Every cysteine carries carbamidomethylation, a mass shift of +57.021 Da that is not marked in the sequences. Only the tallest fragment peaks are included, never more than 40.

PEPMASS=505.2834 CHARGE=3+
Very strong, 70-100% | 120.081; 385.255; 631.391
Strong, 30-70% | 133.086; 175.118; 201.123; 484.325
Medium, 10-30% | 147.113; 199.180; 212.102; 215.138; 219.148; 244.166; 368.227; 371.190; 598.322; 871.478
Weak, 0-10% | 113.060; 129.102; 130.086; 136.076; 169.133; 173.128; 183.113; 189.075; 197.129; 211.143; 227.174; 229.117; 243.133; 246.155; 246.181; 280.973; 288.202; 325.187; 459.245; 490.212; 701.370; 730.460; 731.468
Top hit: IEQLNADVFVPLR (near certain)
Chemical formula: C69H112N18O20 | Theoretical neutral mass: 1512.8300 Da | Bond coverage: 9 of 12 | Protein match: Leucine-rich repeat-containing protein 19 (LRRC19, Q9H756) | Order taken from the database: I1-E2, L4-N5, A6-D7
Peak annotations: F immonium 120.081, internal VP-CO 169.133, y1 175.118, internal VP 197.129, internal PL 211.143, a2 215.138, b2 243.133, y2 288.202, y3-NH3 368.227, b3 371.190, y3 385.255, y4 484.325, b5 598.322, y5 631.391, y6 730.460

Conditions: Species of origin: Homo sapiens. The sample: material: colorectal tissue, microdissected cells (FFPE); clinical group: normal mucosa. Enzymatic digestion was performed using trypsin. For these spectra the fragmentation method was HCD.